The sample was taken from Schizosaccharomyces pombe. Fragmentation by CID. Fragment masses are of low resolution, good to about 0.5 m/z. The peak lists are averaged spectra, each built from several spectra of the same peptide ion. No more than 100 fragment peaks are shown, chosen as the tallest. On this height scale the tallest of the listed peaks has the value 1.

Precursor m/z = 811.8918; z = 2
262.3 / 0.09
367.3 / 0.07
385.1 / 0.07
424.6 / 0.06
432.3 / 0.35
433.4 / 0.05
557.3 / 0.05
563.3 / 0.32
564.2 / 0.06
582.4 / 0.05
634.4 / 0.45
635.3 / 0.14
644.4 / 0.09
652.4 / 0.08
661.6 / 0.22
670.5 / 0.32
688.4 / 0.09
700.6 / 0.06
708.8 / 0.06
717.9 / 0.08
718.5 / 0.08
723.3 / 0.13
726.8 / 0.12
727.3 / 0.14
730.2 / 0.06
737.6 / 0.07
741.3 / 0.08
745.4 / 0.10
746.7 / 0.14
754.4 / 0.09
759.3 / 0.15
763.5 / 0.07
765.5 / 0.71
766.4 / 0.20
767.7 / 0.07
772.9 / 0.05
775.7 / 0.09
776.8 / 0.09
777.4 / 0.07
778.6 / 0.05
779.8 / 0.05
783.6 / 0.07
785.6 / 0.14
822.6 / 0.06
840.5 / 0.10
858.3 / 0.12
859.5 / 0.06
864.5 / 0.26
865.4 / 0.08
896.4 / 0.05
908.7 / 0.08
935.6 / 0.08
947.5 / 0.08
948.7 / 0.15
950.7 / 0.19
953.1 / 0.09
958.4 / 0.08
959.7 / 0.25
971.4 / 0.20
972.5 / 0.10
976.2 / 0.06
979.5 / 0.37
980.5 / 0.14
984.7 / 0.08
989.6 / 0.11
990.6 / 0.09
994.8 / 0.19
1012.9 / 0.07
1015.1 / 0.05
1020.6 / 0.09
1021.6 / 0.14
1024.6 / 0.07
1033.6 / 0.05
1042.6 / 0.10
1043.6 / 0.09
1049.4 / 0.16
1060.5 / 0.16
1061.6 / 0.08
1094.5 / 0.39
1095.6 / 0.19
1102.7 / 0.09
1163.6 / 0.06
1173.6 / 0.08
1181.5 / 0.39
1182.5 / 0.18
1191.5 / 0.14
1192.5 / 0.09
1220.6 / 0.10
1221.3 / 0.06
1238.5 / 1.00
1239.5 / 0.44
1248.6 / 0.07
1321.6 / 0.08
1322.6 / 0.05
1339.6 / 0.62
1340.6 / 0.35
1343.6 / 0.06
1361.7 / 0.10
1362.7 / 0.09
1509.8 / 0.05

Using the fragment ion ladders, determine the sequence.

Precursor m/z 811.8918, charge 2+, neutral mass 1621.769 Da.

y ions in order from the C-terminus, measured from water plus a proton (19.018):
y2 262.3: +243.3 = perhaps D + K/Q, or E + N, or G + W, or R + S (order unknown)
y4 432.3: +170.0 = perhaps A + V, or G + L/I (order unknown)
y5 563.3: +131.0 = M
y6 634.4: +71.1 = A
y7 765.5: +131.1 = M
y8 864.5: +99.0 = V
y9 979.5: +115.0 = D
y10 1094.5: +115.0 = D
y11 1181.5: +87.0 = S
y12 1238.5: +57.0 = G
y13 1339.6: +101.1 = T
y15 1509.8: +170.2 = perhaps A + V, or G + L/I (order unknown)
Remainder from the last y ion to MH+: 113.0 = L/I

b ladder as read from the N-terminus, with a proton (1.007) as the base:
b? 644.4: +643.4 = a gap of unknown composition
b? 759.3: +114.9 = D
b? 858.3: +99.0 = V
b? 989.6: +131.3 = M
b? 1060.5: +70.9 = A
b? 1191.5: +131.0 = M
b? 1248.6: +57.1 = G
b? 1361.7: +113.1 = L/I
From the last b ion to the whole peptide (MH+, less water): 243.1 = perhaps D + K/Q, or E + N, or G + W, or R + S (order unknown)

What the steps support is L<gap 170.2>TGSDDVMAMGL<gap 243.3>; they leave the rest open. Mass does not tell L from I, so L stands for either.

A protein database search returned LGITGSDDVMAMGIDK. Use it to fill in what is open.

170.2: GI, 170.106 by calculation
243.3: DK, 243.122 by calculation
Its calculated mass is 1621.769 Da, and the precursor gives 1621.769.

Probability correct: 99%
Peaks accounted for: 262.3 y2, 367.3 b4-H2O, 432.3 y4, 433.4 y4 M+1, 563.3 y5, 564.2 y5 M+1, 634.4 y6, 635.3 y6 M+1, 644.4 b7, 670.5 y13^2, 726.8 y14^2, 741.3 b8-H2O, 759.3 b8, 765.5 y7, 766.4 y7 M+1, 840.5 b9-H2O, 858.3 b9, 864.5 y8, 865.4 y8 M+1, 971.4 b10-H2O, 972.5 b10-H2O M+1, 979.5 y9, 980.5 y9 M+1, 989.6 b10, 990.6 b10 M+1, 1042.6 b11-H2O, 1060.5 b11, 1061.6 b11 M+1, 1094.5 y10, 1095.6 y10 M+1, 1173.6 b12-H2O, 1181.5 y11, 1182.5 y11 M+1, 1191.5 b12, 1192.5 b12 M+1, 1220.6 a13 or y12-H2O, 1238.5 y12, 1239.5 y12 M+1, 1248.6 b13, 1321.6 y13-H2O, 1339.6 y13, 1340.6 y13 M+1, 1343.6 b14-H2O, 1361.7 b14, 1362.7 b14 M+1, 1509.8 y15